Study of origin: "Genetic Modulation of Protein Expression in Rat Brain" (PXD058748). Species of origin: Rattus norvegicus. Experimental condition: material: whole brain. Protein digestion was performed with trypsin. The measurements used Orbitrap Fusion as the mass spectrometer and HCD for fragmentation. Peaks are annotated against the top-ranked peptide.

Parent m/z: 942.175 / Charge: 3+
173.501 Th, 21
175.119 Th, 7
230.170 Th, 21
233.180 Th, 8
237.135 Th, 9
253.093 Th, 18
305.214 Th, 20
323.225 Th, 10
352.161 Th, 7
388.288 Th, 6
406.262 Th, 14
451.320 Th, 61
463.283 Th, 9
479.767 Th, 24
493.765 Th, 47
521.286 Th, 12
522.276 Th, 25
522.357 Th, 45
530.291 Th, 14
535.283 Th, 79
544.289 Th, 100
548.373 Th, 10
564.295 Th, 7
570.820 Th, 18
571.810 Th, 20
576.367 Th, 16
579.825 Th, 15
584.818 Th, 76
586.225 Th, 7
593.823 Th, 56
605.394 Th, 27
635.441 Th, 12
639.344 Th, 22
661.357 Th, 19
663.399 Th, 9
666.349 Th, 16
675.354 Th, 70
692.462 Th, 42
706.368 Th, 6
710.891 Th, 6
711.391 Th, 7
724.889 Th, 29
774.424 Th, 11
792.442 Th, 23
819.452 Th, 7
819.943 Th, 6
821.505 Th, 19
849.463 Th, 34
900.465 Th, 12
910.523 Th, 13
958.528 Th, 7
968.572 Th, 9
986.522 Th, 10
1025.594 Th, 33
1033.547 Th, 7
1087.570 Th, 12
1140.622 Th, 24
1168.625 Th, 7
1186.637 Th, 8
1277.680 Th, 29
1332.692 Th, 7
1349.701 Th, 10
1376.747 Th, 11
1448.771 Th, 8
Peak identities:
- y1 +K[TMTpro], 451.320
- y2 +A, 522.357
- y3 +L, 635.441
- y4 +G, 692.462
- y5 +E, 821.505
- y6 +F, 968.572
- y7 +G, 1025.594
- y8 +D, 1140.622
- y8^2, 570.820
- y9 +H, 1277.680
- y9^2, 639.344
- y10 +V, 1376.747
- y12^2 +YV, 819.943
- b1 +[TMTpro]-T, 406.262
- b2 +G, 463.283
- b3 +I, 576.367
- b4 +S, 663.399
- b5 +E, 792.442
- b6 +G, 849.463
- b7 +H, 986.522
- b7^2, 493.765
- b8 +T, 1087.570
- b8^2, 544.289
- b9 +V, 1186.637
- b9^2, 593.823
- b10 +Y, 1349.701
- b10^2, 675.354
- b11 +V, 1448.771
- b11^2, 724.889
- b12^2 +V, 774.424
- b14^2 +HD, 900.465
- b8-H2O^2, 535.283
- b9-H2O, 1168.625
- b9-H2O^2, 584.818
- b10-H2O^2, 666.349
- a3, 548.373
- a7, 958.528
- internal VH, 237.135
- internal HD, 253.093
- internal VHD, 352.161
- intact tag, 305.214
First choice: [TMTpro]-TGISEGHTVYVVHDGFEGLAK[TMTpro] (high)
Chemical formula: C115[13C]14H200N28[15N]4O38
Calculated monoisotopic mass: 2823.5052 Da
Matched intensity: 78%
Bonds covered: 20 of 20
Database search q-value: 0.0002
Protein match: ATP-dependent 6-phosphofructokinase, liver type (Pfkl, P30835)
Species: Rattus norvegicus
Observed mass: 2823.503 Da